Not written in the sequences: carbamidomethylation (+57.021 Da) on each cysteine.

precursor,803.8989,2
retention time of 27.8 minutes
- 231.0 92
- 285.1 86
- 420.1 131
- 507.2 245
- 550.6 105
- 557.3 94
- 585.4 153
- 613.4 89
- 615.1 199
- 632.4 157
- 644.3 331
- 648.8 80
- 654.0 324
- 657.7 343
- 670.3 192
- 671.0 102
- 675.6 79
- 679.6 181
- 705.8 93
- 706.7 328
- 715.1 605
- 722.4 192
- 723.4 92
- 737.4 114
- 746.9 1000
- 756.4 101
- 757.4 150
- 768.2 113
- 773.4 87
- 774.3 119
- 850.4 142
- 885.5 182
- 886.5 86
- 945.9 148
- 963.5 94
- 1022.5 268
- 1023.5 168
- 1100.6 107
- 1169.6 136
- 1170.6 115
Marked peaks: y_4 = 507.2, y_5 +H = 644.3, y_6 +L = 757.4, y_7 +K = 885.5, y_8 +H = 1022.5, y_9 +F = 1169.6, y_10 2+ +H = 654.0, y_12 2+ +GK = 746.9, b_6 = 722.4, b_7 +K = 850.4, b_8 +L = 963.5, b_9 +H = 1100.6, b_10 2+ +K = 615.1, b_11 2+ +E = 679.6, b_12 2+ +A = 715.1, b_4-H2O = 420.1, a_5 = 557.3, b_5 or y_9 2+ = 585.4, b_6 M+1 = 723.4, y_7 M+1 = 886.5, y_8 M+1 = 1023.5, y_9 M+1 = 1170.6
Best hit: DGKHFHKLHKEAC
Confidence: 99%
Chemical formula: C70H107N23O19S | Calculated mass: 1605.7834 Da | Precursor error: -0.1 ppm | Bonds covered: 11 of 12 | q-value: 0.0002 | Protein's organism: Schizosaccharomyces pombe | Measured neutral mass: 1605.783 Da | Order not fixed by the main ion series: G2-K3

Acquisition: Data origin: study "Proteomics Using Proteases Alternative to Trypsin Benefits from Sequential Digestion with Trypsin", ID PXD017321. Species sampled: Schizosaccharomyces pombe OY26. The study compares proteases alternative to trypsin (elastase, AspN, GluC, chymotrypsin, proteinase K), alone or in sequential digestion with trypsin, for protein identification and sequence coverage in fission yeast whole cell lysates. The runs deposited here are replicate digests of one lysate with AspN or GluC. Experimental condition: strain: oy26; material: whole cell lysate; extract: in-gel digest with AspN. The protease used was Asp-N. Mass spectrometer LTQ Orbitrap Elite, fragmentation CID. Expect fragment mass errors of up to 0.5 m/z.